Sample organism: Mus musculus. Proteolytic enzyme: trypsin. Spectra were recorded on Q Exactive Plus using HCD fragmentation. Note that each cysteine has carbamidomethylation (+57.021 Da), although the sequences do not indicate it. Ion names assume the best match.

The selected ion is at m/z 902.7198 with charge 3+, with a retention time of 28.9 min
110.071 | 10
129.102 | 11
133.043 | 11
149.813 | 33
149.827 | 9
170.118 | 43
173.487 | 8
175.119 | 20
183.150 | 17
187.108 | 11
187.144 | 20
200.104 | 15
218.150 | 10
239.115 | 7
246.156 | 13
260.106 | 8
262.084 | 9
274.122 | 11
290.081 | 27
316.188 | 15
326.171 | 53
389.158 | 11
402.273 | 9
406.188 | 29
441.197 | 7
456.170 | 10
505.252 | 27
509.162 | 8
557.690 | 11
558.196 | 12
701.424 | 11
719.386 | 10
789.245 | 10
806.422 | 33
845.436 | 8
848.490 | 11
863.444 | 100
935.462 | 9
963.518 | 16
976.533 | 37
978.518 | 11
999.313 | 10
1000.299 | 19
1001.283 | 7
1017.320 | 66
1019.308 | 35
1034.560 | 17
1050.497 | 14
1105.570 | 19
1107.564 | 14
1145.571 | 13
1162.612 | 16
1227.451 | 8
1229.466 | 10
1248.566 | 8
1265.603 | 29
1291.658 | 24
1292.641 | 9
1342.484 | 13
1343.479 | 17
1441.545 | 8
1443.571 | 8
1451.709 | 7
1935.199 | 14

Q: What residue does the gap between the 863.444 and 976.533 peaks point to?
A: Observed 113.089, residue mass 113.084, matched to leucine or isoleucine (L/I).

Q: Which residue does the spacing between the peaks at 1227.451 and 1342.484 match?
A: The distance between the peaks is 115.033, which fits the residue mass of aspartate (D), 115.027.

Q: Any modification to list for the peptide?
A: Yep: hydroxyisobutyrylation on K19.

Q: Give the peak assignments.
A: {"863.444": "y7+", "1017.320": "b9+", "326.171": "internal DPI", "976.533": "y8+", "806.422": "y6+", "1265.603": "y10+", "406.188": "y3+", "505.252": "y4+", "290.081": "internal CE", "175.119": "y1+", "1000.299": "b9-NH3+", "1105.570": "y9+", "1343.479": "b12+ M+1", "246.156": "y2+", "1342.484": "b12+", "558.196": "b10++ M+1", "389.158": "y3-NH3+", "557.690": "b10++", "133.043": "imm(C(cam))", "719.386": "y5+", "110.071": "imm(H)", "999.313": "b9-H2O+", "456.170": "b4+", "262.084": "internal CE-CO", "260.106": "internal VC", "509.162": "b9++", "1248.566": "y10-NH3+", "845.436": "y7-H2O+", "1441.545": "b13+", "1227.451": "b11+", "239.115": "b2+", "441.197": "internal DPID"}

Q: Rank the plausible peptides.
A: HTGCCGDNDPIDVCEIGSK[hydroxyisobutyryl]VCAR [0.90]